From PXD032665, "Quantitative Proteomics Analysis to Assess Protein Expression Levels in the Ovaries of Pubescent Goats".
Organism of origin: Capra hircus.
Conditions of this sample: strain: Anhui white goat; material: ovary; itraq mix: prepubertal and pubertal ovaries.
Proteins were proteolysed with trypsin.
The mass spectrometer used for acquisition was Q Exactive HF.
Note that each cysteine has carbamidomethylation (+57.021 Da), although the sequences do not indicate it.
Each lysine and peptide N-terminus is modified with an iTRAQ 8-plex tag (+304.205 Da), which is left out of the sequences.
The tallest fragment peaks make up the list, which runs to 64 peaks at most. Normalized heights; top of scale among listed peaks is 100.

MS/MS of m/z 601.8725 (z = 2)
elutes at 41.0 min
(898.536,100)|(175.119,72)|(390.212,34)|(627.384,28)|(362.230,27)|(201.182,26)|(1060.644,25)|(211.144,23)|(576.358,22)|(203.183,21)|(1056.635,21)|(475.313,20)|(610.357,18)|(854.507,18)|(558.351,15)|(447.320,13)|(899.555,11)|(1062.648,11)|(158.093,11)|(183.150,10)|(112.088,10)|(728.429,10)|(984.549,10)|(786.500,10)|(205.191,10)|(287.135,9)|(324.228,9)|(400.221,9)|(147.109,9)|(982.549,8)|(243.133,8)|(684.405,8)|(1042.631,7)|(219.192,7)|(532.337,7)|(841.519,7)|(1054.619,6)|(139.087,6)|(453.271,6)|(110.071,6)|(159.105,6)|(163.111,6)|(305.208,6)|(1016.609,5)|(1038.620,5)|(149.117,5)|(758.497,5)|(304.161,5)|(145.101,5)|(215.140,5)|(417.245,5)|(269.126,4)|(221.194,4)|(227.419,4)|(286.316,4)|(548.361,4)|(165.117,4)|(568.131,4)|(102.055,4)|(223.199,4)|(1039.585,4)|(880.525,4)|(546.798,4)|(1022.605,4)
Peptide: GITPLLER
Estimated probability: 99%
Other candidates: none close
Mods: only the fixed ones | Chemical formula: C47[13C]7H95N14[15N]O15 | Precursor mass error: -2.7 ppm | Share of listed intensity explained: 39% | Backbone bonds with an ion: 6 of 7 | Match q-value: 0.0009 | Residues whose order the peaks leave open: P4-L5
Assignments: 175.119 y1+, 304.161 y2+, 417.245 y3+, 627.384 y5+, 728.429 y6+, 841.519 y7+, 362.230 b1+, 475.313 b2+, 576.358 b3+, 786.500 b5+, 158.093 y1-NH3+, 287.135 y2-NH3+, 400.221 y3-NH3+, 610.357 y5-NH3+, 558.351 b3-H2O+, 447.320 a2+, 548.361 a3+, 324.228 internal PLL, 453.271 internal PLLE, 102.055 imm. E, 112.088 imm. R-NH3